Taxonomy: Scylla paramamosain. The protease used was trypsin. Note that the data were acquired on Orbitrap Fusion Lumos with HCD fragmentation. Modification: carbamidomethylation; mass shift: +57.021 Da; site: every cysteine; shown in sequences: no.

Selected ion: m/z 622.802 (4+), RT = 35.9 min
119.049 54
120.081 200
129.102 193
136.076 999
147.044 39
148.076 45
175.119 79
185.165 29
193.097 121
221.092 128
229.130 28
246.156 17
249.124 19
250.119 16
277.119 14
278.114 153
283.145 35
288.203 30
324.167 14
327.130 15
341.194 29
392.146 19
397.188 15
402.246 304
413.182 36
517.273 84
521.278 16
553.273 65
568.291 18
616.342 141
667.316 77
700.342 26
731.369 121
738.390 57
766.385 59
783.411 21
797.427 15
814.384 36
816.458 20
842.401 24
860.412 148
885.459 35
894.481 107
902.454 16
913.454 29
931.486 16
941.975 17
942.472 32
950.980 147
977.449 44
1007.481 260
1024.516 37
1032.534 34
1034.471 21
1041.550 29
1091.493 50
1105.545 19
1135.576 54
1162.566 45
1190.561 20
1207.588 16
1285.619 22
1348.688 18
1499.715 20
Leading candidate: YGGYFPSRPDNVKFEDVDGVAR - confident, 99%
Molecular formula: C112H162N30O35
Backbone bonds with an ion: 15 of 21
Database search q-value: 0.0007
Organism: Scylla paramamosain
Peak assignments:
120.081,imm(F)
136.076,imm(Y)
175.119,y1
193.097,a2
221.092,b2
229.130,y2-NH3
246.156,y2
249.124,internal FE-CO
250.119,a3
277.119,internal FE
278.114,b3
327.130,internal PDN
341.194,internal PSR
392.146,internal FED
402.246,y4
517.273,y5
553.273,internal PSRPD
568.291,y10^2+
616.342,y6
667.316,internal PSRPDN
731.369,y7
842.401,y8-H2O
860.412,y8
902.454,y16^2+
941.975,y17-H2O^2+
942.472,y17-NH3^2+
950.980,y17^2+
1007.481,y9
1024.516,y18^2+
1135.576,y10
1348.688,y12